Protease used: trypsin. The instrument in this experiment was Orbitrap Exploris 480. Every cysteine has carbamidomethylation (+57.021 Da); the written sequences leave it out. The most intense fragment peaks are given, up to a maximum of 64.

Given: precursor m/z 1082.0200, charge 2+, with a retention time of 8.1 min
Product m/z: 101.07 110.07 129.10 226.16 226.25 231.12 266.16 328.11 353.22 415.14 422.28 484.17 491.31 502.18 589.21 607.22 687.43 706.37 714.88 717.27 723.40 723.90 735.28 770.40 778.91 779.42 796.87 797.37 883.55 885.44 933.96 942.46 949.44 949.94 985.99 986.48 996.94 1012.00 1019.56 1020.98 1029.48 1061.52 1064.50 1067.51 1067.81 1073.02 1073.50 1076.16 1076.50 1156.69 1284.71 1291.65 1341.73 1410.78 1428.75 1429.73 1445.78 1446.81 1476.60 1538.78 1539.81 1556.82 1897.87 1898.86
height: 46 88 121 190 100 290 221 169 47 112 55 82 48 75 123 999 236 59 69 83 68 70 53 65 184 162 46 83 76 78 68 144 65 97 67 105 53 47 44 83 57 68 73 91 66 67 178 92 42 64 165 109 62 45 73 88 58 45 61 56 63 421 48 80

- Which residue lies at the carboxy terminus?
  That is serine (S).

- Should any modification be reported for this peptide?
  The answer is no.

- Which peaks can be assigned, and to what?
  607.22  y6
735.28  y7
1476.60  y15
1897.87  y19
949.44  y19²⁺
266.16  b2
491.31  b4
687.43  b6
883.55  b8
1284.71  b12
1341.73  b13
1428.75  b14
714.88  b14²⁺
1556.82  b15
778.91  b15²⁺
942.46  b18²⁺
985.99  b19²⁺
1029.48  b20²⁺
589.21  y6-H2O
717.27  y7-H2O
706.37  b14-NH3²⁺
1538.78  b15-H2O
1539.81  b15-NH3
770.40  b15-NH3²⁺
933.96  b18-NH3²⁺
1020.98  b20-NH3²⁺
1073.02  prec-H2O²⁺
1073.50  prec-NH3²⁺
226.16  int. PK
328.11  int. PDD
415.14  int. PDDS
422.28  int. PKPV
101.07  imm(Q)
110.07  imm(H)
949.94  y19²⁺ 13C
1898.86  y19 13C

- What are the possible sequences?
  KHPKPVPVSNAEGSQPDDSSS
Match confidence: firm, 99%
Runners-up: none close